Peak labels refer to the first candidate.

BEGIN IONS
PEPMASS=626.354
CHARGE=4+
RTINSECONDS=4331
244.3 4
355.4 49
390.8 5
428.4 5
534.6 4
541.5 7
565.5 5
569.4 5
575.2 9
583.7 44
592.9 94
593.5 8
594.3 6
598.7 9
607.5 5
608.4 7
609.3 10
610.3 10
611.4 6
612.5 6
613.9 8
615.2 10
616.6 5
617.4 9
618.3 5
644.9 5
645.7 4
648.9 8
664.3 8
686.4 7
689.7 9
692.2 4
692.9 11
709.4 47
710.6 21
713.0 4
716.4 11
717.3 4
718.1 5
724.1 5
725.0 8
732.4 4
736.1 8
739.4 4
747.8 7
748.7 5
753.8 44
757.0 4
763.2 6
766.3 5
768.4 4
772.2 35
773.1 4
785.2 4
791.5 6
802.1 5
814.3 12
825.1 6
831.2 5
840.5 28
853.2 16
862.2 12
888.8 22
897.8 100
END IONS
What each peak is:
244.3,y2 +PK
428.4,y4 +AI
541.5,y5 +L
709.4,y7 +PA
355.4,y7^2
617.4,b6
689.7,b13^2
862.2,b16^2 +FPT
897.8,b17^2 +A
598.7,b17^3
716.4,b21^3
853.2,b16-18^2
575.2,b16^3 or b11^2
618.3,b6 iso1
710.6,y7 iso1
Best match: ILGFADAARHPIDFPTAPALAIPK [fairly confident]
Bond coverage: 8 of 23; Measured neutral mass: 2501.387 Da

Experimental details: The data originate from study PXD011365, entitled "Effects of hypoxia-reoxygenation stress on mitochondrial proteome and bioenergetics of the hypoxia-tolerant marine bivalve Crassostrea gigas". The sample under study is from Magallana gigas. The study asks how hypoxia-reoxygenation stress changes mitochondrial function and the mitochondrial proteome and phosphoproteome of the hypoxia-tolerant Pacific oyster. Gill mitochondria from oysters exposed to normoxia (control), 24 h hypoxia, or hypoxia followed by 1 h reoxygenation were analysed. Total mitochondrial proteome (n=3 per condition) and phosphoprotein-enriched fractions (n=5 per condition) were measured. The sample: material: gill mitochondria. Proteolytic enzyme: trypsin. Peptide fragmentation: CID. MS2 resolution: low (0.5 m/z tolerance).